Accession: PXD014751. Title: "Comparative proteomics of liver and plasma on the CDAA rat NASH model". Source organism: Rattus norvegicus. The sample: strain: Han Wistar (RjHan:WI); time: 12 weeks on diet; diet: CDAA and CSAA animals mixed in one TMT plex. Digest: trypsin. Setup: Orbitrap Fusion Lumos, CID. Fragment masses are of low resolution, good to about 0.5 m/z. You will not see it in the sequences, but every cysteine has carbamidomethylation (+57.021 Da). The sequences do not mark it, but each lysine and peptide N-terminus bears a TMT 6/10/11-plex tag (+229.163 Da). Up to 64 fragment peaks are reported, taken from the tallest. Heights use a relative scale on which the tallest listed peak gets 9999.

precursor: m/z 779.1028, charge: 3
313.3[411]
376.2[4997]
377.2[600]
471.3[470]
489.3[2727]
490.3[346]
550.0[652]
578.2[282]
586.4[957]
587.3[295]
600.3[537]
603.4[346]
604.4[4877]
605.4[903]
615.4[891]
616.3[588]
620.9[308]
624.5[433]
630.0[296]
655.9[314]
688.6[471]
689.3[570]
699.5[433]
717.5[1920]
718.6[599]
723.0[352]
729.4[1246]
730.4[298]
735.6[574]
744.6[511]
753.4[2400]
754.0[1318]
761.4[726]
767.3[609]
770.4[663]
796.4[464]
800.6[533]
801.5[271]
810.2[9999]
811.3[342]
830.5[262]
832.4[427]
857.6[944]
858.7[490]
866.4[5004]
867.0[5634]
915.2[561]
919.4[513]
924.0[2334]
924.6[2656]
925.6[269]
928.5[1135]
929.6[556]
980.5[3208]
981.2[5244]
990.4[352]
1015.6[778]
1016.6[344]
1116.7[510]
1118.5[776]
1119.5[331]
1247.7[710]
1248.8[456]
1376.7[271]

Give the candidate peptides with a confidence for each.
VTWIQASTMEELLDLK (confident, 99%)

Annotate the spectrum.
376.2	y1
377.2	y1 isotope
489.3	y2
490.3	y2 isotope
586.4	y3-H2O
604.4	y3
605.4	y3 isotope
615.4	b9-H2O++
624.5	b9++
699.5	y4-H2O
717.5	y4
718.6	y4 isotope
729.4	b4
730.4	b4 isotope
753.4	b11++
810.2	b12++
830.5	y5
857.6	b5 or b13-H2O++
866.4	b13++
924.0	b14++
928.5	b6
929.6	b6 isotope
980.5	b15++
1015.6	b7
1016.6	b7 isotope
1116.7	b8
1247.7	b9
1248.8	b9 isotope
1376.7	b10

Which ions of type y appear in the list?
y1, y2, y3, y4 and y5.

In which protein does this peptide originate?
Xanthine dehydrogenase/oxidase (Xdh, P22985), residues 233 to 248.

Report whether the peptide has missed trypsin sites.
Zero missed sites.

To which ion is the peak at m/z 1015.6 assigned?
That peak, m/z 1015.6, is b7: the first 7 residues (VTWIQAS), charge 1+.